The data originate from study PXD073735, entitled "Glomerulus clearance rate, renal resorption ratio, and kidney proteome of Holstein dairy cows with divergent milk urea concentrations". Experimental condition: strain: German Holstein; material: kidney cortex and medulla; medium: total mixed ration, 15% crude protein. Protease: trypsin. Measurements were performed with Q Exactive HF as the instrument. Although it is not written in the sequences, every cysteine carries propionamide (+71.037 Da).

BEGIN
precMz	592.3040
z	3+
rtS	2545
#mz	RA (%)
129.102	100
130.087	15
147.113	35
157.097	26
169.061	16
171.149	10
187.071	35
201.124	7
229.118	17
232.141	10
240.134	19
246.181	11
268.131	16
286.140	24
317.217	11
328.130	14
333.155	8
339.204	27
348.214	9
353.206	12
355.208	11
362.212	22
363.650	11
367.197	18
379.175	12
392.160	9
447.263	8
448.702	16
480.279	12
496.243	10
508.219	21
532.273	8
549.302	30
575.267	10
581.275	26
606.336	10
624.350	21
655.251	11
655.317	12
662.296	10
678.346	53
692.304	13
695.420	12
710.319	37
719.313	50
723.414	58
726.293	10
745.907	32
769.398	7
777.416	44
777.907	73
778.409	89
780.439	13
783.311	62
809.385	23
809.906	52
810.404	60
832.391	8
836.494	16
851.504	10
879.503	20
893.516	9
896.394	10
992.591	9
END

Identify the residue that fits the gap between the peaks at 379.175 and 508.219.
Taking the difference yields 129.044, in agreement with glutamate (E), residue mass 129.043.

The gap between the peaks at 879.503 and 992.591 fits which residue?
For a gap of 113.088, the match is leucine or isoleucine (L/I), with residue mass 113.084.

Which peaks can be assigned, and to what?
232.141  y2
379.175  y3
508.219  y4
655.251  y5
328.130  y5^2+
726.293  y6
363.650  y6^2+
783.311  y7
392.160  y7^2+
896.394  y8
448.702  y8^2+
809.906  y15^2+
157.097  b2
780.439  b8
879.503  b9
992.591  b10
662.296  y6-64
719.313  y7-64
575.267  y11-18^2+
777.907  y15-64^2+
129.102  a2
851.504  a9
355.208  PTR internal
624.350  PTRPAT internal
778.409  y15-64^2+ isotope
810.404  y15^2+ isotope

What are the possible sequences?
GVPTRPATVLGAM[+15.9949]EM[+15.9949]GR - very strong, 99%

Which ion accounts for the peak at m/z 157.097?
That's b2 at m/z 157.097, in other words the first 2 residues (GV), charge 1+.

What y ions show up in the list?
y2, y3, y4, y5, y6, y7, y8 and y15.